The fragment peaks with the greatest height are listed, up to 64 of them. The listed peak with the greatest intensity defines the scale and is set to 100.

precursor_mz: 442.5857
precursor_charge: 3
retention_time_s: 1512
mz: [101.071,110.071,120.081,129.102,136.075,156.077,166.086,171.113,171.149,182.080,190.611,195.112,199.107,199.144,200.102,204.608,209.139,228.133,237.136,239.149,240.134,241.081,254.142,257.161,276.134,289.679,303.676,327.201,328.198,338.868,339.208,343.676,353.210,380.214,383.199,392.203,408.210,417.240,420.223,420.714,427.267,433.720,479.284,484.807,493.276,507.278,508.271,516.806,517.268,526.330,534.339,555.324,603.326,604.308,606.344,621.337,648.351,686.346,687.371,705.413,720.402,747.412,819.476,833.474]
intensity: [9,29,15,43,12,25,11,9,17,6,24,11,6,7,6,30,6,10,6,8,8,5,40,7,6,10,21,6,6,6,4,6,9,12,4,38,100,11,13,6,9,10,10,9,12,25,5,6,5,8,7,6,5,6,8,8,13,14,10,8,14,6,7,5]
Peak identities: 408.210: b4, 254.142: b5++, 204.608: b4++, 110.071: immonium H, 507.278: b5, 303.676: b6++, 171.149: int(VV-CO), 120.081: immonium F, 720.402: y6, 380.214: a4, 493.276: y4, 417.240: b8++, 166.086: y1, 228.133: int(VQ), 479.284: a5, 427.267: int(VQKA), 101.071: immonium Q, 353.210: b7++, 621.337: y5, 606.344: b6, 705.413: b7, 199.144: int(VV), 819.476: y7, 257.161: int(QK), 276.134: y2-H2O, 604.308: y5-NH3, 516.806: b10++, 328.198: int(QKA), 209.139: int(HV-CO), 327.201: int(VVQ), 237.136: int(HV), 200.102: int(AQ), 833.474: b8
Rank 1: RGGHVVVQKAQF
Confidence: 99%
Formula: C59H96N20O15
Theoretical neutral mass: 1324.7364 Da
Precursor mass error: -0.9 ppm
Backbone bonds with an ion: 7 of 11
Organism: Homo sapiens
Cleavage: one end was not made by the enzyme

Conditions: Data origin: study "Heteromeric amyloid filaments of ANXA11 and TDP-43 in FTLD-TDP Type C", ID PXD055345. Organism of origin: Homo sapiens. Conditions of this sample: material: prefrontal cortex, sarkosyl-insoluble filament extract; clinical group: FTLD-TDP type C; extract: sarkosyl-insoluble, chymotrypsin digest; fraction: 3. Digested with chymotrypsin. The fragmentation method was HCD, and the measurements were made on Q Exactive Plus.